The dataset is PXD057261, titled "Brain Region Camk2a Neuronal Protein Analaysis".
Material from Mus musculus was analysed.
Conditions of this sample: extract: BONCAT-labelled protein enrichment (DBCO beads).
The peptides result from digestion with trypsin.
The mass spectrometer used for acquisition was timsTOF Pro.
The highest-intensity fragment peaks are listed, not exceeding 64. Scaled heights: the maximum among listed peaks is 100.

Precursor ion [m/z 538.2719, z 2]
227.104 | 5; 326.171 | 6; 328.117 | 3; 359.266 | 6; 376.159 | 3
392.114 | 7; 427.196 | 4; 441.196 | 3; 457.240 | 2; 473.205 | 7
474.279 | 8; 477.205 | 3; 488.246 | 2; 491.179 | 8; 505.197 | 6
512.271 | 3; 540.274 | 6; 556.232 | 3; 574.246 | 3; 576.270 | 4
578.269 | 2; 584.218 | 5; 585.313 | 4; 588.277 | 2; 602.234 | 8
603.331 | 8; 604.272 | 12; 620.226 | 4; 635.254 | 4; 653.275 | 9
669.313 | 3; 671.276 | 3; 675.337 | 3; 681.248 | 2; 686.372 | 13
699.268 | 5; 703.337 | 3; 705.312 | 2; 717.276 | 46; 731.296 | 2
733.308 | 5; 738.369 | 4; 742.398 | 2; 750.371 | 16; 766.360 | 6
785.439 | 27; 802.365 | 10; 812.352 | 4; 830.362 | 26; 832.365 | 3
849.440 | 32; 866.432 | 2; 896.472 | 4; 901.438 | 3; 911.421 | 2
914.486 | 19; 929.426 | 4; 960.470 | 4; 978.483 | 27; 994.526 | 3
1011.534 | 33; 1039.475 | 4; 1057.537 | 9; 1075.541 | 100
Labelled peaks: 227.10 b2; 326.17 b3; 359.27 y3; 392.11 internal-M[Oxidation]ED; 473.21 b4; 491.18 internal-VM[Oxidation]ED; 505.20 internal-EVM[Oxidation]E; 603.33 y5; 653.28 b6-CH4SO; 686.37 y6-CH4SO; 699.27 b6-H2O; 717.28 b6; 750.37 y6; 766.36 b7-CH4SO; 785.44 y7-CH4SO; 802.37 a7; 812.35 b7-H2O; 830.36 b7; 849.44 y7; 901.44 a8; 911.42 b8-H2O; 914.49 y8-CH4SO; 929.43 b8; 960.47 y8-H2O; 978.48 y8; 1075.54 prec
Possible peptides:
- PEVM[Oxidation]EDLVK: confident
PTMs: oxidation on M4
Calculated monoisotopic mass: 1074.5267 Da
Error: +2.4 ppm
Share of listed intensity explained: 70%
Bond coverage: 7 of 8
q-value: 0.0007
Precursor neutral mass: 1074.529 Da
Order not fixed by the main ion series: E5-D6